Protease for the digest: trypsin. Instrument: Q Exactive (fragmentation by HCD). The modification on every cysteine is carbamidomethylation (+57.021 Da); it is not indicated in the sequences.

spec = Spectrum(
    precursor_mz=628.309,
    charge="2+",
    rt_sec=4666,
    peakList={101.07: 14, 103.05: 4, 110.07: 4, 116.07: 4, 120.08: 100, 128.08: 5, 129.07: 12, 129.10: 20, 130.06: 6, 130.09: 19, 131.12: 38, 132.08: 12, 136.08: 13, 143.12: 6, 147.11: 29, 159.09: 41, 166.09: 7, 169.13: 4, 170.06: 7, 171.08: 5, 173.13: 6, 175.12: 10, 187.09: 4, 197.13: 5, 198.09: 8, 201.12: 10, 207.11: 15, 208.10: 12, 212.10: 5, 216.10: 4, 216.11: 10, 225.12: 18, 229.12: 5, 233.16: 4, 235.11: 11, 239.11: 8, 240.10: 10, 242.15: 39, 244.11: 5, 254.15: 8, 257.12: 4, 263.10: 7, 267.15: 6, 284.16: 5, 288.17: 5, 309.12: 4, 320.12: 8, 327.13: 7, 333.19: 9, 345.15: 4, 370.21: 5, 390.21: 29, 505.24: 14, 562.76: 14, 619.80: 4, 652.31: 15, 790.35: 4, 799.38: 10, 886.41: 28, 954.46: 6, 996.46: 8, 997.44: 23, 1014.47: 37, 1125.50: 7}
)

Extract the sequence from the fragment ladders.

Charge 2+ and m/z 628.309 put the neutral mass of the precursor at 1254.603 Da.

The y-ion series, read from the C-terminus, with a start of 19.018 (water plus a proton):
y1 147.11: +128.09 = K
y2 333.19: +186.08 = W
y3 390.21: +57.02 = G
y4 505.24: +115.03 = D
y5 652.31: +147.07 = F
y6 799.38: +147.07 = F
y7 886.41: +87.03 = S
y8 1014.47: +128.06 = Q
The last y ion falls 241.14 short of MH+, which corresponds to perhaps L/I + Q (order unknown)

Beginning at a proton (1.007), read the b ions from the N-terminus:
b2 242.15: +241.14 = perhaps L/I + Q (order unknown)
b3 370.21: +128.06 = Q

Result: [241.14 Da]QSFFDGWK, incomplete where a mass is shown.

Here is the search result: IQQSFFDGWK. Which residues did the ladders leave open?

The gap of 241.14 is IQ, calculated 241.143.
Calculated mass 1254.603 Da; observed 1254.603 Da.

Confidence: firm, 99%
Fragment matches: 147.11 [y1], 333.19 [y2], 390.21 [y3], 505.24 [y4], 652.31 [y5], 799.38 [y6], 886.41 [y7], 1014.47 [y8], 242.15 [b2], 370.21 [b3], 129.10 [y1-H2O], 130.09 [y1-NH3], 996.46 [y8-H2O], 997.44 [y8-NH3], 1125.50 [y9-NH3], 562.76 [y9-H2O++], 225.12 [b2-NH3], 619.80 [precursor-NH3++], 198.09 [int(QS-H2O)], 207.11 [int(SF-CO)], 216.10 [int(QS)], 216.11 [int(GW-CO)], 235.11 [int(SF)], 244.11 [int(GW)], 257.12 [int(QQ)], 263.10 [int(FD)], 320.12 [int(FDG)], 101.07 [immonium Q], 120.08 [immonium F], 159.09 [immonium W]